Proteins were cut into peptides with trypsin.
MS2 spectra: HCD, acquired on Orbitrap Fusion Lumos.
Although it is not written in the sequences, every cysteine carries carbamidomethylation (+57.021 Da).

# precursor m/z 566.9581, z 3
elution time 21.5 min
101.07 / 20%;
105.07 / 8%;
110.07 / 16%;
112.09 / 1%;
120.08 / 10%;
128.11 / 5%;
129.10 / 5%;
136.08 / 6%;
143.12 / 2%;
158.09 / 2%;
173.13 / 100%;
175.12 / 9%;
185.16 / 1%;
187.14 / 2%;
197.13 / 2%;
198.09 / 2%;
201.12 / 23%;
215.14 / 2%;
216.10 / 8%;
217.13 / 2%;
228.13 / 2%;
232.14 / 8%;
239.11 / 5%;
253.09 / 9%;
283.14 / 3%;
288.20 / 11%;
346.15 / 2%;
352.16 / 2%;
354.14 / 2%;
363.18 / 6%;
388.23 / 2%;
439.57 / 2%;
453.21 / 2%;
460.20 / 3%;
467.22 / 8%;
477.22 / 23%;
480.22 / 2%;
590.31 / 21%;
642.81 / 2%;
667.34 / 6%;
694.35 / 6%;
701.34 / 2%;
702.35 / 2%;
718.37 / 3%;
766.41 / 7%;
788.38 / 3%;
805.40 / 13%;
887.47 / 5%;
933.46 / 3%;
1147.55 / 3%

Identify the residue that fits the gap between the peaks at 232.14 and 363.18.
A residue mass of 131.04, that of methionine (M), matches the observed gap of 131.04.

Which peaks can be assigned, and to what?
| m/z | ion |
|---|---|
| 175.12 | y_1 +R |
| 232.14 | y_2 +G |
| 363.18 | y_3 +M |
| 477.22 | y_4 +N |
| 239.11 | y_4^2 |
| 590.31 | y_5 +L |
| 718.37 | y_6 +Q |
| 805.40 | y_7 +S |
| 933.46 | y_8 +Q |
| 1147.55 | y_10 +DV |
| 642.81 | y_11^2 +H |
| 201.12 | b_2 +SI |
| 667.34 | b_6 |
| 766.41 | b_7 +V |
| 158.09 | y_1-NH3 |
| 346.15 | y_3-NH3 |
| 460.20 | y_4-NH3 |
| 701.34 | y_6-NH3 |
| 788.38 | y_7-NH3 |
| 173.13 | a_2 |
| 187.14 | internal LT-CO |
| 198.09 | internal QS-H2O |
| 215.14 | internal LT |
| 216.10 | internal QS |
| 228.13 | internal VQ |
| 253.09 | internal HD |
| 352.16 | internal HDV |
| 354.14 | internal THD |
| 453.21 | internal THDV |
| 467.22 | internal LTHD |
| 480.22 | internal HDVQ |
| 101.07 | imm(Q) |
| 110.07 | imm(H) |
| 112.09 | imm(R-NH3) |

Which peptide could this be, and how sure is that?
SILTHDVQSQLNMGR
Est. probability: 0.99
Other candidates: none in contention

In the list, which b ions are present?
b2, b6 and b7.

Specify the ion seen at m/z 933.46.
The m/z 933.46 peak is y_8, meaning the last 8 residues (QSQLNMGR), charge 1+.